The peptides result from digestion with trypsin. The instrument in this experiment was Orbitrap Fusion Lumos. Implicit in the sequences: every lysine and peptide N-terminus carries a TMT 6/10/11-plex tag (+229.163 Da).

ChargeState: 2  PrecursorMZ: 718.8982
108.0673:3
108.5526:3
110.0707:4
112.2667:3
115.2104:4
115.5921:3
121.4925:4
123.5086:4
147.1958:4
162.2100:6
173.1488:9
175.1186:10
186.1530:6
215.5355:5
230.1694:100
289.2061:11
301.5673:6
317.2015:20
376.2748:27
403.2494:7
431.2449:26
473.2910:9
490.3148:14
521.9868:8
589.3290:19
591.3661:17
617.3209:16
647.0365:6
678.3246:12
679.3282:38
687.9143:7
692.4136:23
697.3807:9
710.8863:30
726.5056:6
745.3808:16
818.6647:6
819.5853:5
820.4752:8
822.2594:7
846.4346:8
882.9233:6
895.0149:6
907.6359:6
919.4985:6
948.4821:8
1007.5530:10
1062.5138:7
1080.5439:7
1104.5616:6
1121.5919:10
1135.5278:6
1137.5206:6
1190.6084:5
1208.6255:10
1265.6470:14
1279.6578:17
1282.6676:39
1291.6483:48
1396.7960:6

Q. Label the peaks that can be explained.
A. 376.2748 -> y1, 490.3148 -> y2, 591.3661 -> y3, 692.4136 -> y4, 820.4752 -> y5, 317.2015 -> b1, 431.2449 -> b2, 617.3209 -> b3, 745.3808 -> b4, 846.4346 -> b5, 473.2910 -> y2-NH3, 289.2061 -> a1, 403.2494 -> a2, 589.3290 -> a3, 230.1694 -> intact tag

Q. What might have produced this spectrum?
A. {"SNWQTTNK": "99%"}

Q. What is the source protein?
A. E3 SUMO-protein ligase RanBP2 (RANBP2, A0A8C0PI74), residues 226 to 233.

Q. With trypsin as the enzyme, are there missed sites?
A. None present.